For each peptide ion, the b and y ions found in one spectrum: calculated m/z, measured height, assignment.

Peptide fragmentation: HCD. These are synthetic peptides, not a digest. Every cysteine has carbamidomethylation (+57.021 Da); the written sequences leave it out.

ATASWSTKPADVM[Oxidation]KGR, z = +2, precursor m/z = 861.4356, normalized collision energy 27
331.161	23	b4+
517.241	17	b5+
606.339	29	y5+
696.359	20	y12++
705.320	13	b7+
739.875	12	y13++
775.393	17	y14++
833.415	14	b8+
889.456	100	y8+
1017.551	25	y9+
1116.532	31	b11+
1118.599	19	y10+
1205.631	33	y11+

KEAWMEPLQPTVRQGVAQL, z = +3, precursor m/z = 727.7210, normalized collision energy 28
132.102	23	y1+
260.160	15	y2+
329.182	4	b3+
331.198	9	y3+
388.176	9	b6++
436.702	20	b7++
493.244	6	b8++
515.261	9	b4+
534.812	30	y10++
557.273	8	b9++
646.302	16	b5+
771.447	6	y7+
775.344	77	b6+
783.909	5	b13++
870.516	4	y8+
925.983	30	b16++
961.501	45	b17++
962.509	14	y17++
985.481	51	b8+
1025.531	26	b18++
1068.616	100	y10+
1113.540	26	b9+
1196.675	7	y11+

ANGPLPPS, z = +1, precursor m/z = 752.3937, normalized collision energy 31
203.103	4	y2+
243.109	1	b3+
300.155	100	y3+
340.162	1	b4+
413.239	1	y4+
453.246	5	b5+
510.292	2	y5+
550.298	3	b6+
567.314	6	y6+
647.351	1	b7+
681.357	1	y7+

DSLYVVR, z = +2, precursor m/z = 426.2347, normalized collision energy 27
175.119	8	y1+
203.066	14	b2+
268.663	2	y4++
274.187	10	y2+
316.150	6	b3+
325.205	4	y5++
368.721	1	y6++
373.256	38	y3+
479.214	1	b4+
536.319	100	y4+
649.403	33	y5+
736.435	1	y6+

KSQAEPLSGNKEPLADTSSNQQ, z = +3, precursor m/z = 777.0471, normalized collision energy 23
147.076	69	y1+
216.134	5	b2+
275.135	19	y2+
344.193	3	b3+
389.178	7	y3+
415.230	5	b4+
544.273	47	b5+
563.242	3	y5+
570.804	6	b11++
635.325	100	b12++
683.852	5	b13++
716.339	5	y13++
740.394	62	b14++
744.850	4	y14++
754.409	17	b7+
775.912	86	b15++
833.426	64	b16++
841.441	13	b8+
850.354	5	y8+
883.950	47	b17++
927.466	57	b18++
970.982	50	b19++
1012.506	7	b10+
1028.003	44	b20++
1060.491	6	y10+
1092.032	35	b21++
1269.643	7	b12+

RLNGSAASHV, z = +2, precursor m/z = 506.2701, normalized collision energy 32
255.145	32	y2+
335.685	2	b7++
342.177	9	y3+
379.201	1	b8++
384.235	1	b3+
413.214	3	y4+
447.731	23	b9++
528.289	2	b5+
599.326	9	b6+
670.363	27	b7+
757.395	100	b8+
894.454	3	b9+

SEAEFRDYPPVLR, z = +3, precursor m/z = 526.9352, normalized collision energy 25
175.119	1	y1+
217.082	20	b2+
242.666	1	y4++
288.119	3	b3+
291.192	11	y5++
360.669	1	b6++
387.271	1	y3+
417.162	1	b4+
418.183	1	b7++
484.324	16	y4+
499.714	1	b8++
508.288	1	y8++
548.241	2	b9++
581.377	11	y5+
581.822	10	y9++
646.343	13	y10++
681.862	100	y11++
744.440	1	y6+
746.383	6	y12++
835.358	3	b7+
859.467	1	y7+
998.421	8	b8+

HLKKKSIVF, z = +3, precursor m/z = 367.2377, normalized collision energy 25
166.086	59	y1+
251.150	13	b2+
254.174	1	b4++
265.155	2	y2+
318.221	2	b5++
361.234	1	y6++
361.737	1	b6++
379.245	1	b3+
418.279	24	b7++
467.813	100	b8++
507.340	1	b4+
635.435	1	b5+
722.467	1	b6+
835.551	1	b7+

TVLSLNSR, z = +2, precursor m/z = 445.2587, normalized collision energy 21
175.119	1	y1+
201.123	87	b2+
245.143	1	y4++
262.151	1	y2+
288.659	1	y5++
314.207	9	b3+
345.201	19	y6++
376.194	6	y3+
394.735	2	y7++
401.239	2	b4+
489.278	9	y4+
514.324	1	b5+
576.310	35	y5+
628.366	1	b6+
689.394	100	y6+
788.462	1	y7+

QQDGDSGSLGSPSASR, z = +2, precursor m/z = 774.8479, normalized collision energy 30
175.119	8	y1+
257.124	15	b2+
262.151	12	y2+
333.188	6	y3+
420.220	5	y4+
429.173	3	b4+
517.273	86	y5+
604.305	31	y6+
661.326	100	y7+
710.819	3	y15++
861.442	26	y9+
888.369	3	b9+
918.464	48	y10+
1005.496	58	y11+
1032.423	3	b11+
1120.523	10	y12+
1177.544	25	y13+
1292.571	51	y14+

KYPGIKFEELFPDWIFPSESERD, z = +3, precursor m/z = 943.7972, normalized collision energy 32
290.146	5	y2+
292.166	16	b2+
389.218	1	b3+
410.178	22	y7++
419.188	1	y3+
446.240	1	b4+
483.712	10	y8++
506.221	8	y4+
546.790	1	b9++
559.324	5	b5+
603.332	2	b10++
635.263	4	y5+
676.866	5	b11++
687.419	2	b6+
722.295	12	y6+
725.392	1	b12++
739.333	4	y12++
782.906	6	b13++
812.868	2	y13++
819.348	100	y7+
834.487	1	b7+
875.946	6	b14++
932.488	2	b15++
963.530	1	b8+
966.416	65	y8+
1079.500	18	y9+
1092.572	2	b9+
1205.656	4	b10+
1265.580	8	y10+
1269.613	1	y21++
1270.623	1	b21++
1352.725	8	b11+
1380.607	2	y11+
1477.659	6	y12+

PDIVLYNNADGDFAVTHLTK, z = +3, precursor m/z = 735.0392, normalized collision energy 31
147.113	17	y1+
213.087	92	b2+
248.160	19	y2+
326.171	100	b3+
361.245	11	y3+
425.239	51	b4+
458.766	4	y8++
498.303	29	y4+
538.324	39	b5+
544.790	3	y10++
599.351	51	y5+
602.304	3	y11++
694.844	4	y13++
698.420	31	y6+
701.387	14	b6+
751.865	10	y14++
769.457	33	y7+
815.430	10	b7+
833.397	14	y15++
889.939	13	y16++
916.525	30	y8+
929.473	11	b8+
1031.552	10	y9+
1088.573	27	y10+
1203.600	41	y11+
1274.638	10	y12+
1287.585	11	b12+
1388.680	9	y13+

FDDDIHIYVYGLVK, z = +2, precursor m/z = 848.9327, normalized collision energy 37
147.113	100	y1+
246.181	63	y2+
263.103	40	b2+
359.265	11	y3+
378.130	24	b3+
416.287	27	y4+
493.157	56	b4+
546.316	19	y9++
579.350	36	y5+
606.241	11	b5+
678.419	16	y6+
743.299	89	b6+
841.482	30	y7+
856.384	63	b7+
954.566	23	y8+
1019.447	48	b8+
1091.625	12	y9+
1118.515	25	b9+
1338.600	14	b11+

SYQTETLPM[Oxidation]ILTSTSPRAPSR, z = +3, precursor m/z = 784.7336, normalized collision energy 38
175.119	100	y1+
251.103	64	b2+
342.201	7	y6++
359.204	39	y3+
379.161	31	b3+
385.717	9	y7++
430.241	38	y4+
436.241	7	y8++
479.757	24	y9++
480.209	11	b4+
530.281	33	y10++
586.823	42	y11++
643.365	49	y12++
683.395	19	y6+
716.882	12	y13++
765.409	69	y14++
770.427	13	y7+
821.951	12	y15++
871.474	18	y8+
872.475	18	y16++
936.996	8	y17++
958.506	21	y9+
987.520	14	y18++
1059.554	30	y10+
1172.638	17	y11+
1285.722	7	y12+